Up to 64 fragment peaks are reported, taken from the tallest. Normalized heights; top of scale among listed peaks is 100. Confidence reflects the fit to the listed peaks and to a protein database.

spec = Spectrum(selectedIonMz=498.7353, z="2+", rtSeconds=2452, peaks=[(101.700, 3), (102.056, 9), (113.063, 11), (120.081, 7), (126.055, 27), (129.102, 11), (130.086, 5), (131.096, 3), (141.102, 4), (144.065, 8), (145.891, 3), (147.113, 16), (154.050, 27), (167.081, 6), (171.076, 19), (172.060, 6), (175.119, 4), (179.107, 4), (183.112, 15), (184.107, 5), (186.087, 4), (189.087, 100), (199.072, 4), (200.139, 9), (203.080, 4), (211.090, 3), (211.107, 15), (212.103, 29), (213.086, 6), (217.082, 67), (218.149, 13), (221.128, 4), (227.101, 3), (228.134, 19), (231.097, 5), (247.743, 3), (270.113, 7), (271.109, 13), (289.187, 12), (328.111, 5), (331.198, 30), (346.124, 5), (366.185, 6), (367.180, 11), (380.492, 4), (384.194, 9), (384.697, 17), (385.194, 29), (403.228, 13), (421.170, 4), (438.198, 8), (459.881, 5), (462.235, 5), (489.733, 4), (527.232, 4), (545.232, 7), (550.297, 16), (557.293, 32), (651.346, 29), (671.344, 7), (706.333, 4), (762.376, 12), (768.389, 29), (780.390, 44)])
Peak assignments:
102.056 imm E
120.081 imm F
129.102 y1-18
130.086 y1-17
147.113 y1
186.087 internal NA
189.087 a2
199.072 b2-18
200.139 y2-18
213.086 internal ET-18
217.082 b2
218.149 y2
231.097 internal ET
289.187 y3
328.111 b3-18
346.124 b3
403.228 y4
489.733 prec-18^2+
550.297 y5
651.346 y6
762.376 y7-18
780.390 y7
Sequence: SEETFNAAK
Confidence in the match: 0.99
Modified residues: none | Formula: C42H65N11O17 | Explained intensity: 46% | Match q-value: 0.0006 | Source protein: glutamate-1-semialdehyde 2,1-aminomutase (LOC112293572, A0A2K1J8C1) | Residues: 63-71 | Observed mass: 995.456 Da

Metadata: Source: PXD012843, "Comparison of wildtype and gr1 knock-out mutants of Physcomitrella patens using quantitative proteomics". Species of origin: Physcomitrium patens. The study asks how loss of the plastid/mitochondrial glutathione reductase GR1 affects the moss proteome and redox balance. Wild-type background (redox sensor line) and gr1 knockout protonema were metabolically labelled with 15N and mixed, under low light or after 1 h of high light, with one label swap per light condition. Sample conditions: material: protonema; treatment: low light; mixed genotypes: wild type background (plastid roGFP2 sensor line) and gr1 knockout. Proteins were digested with trypsin. Mass spectrometer Q Exactive, fragmentation HCD.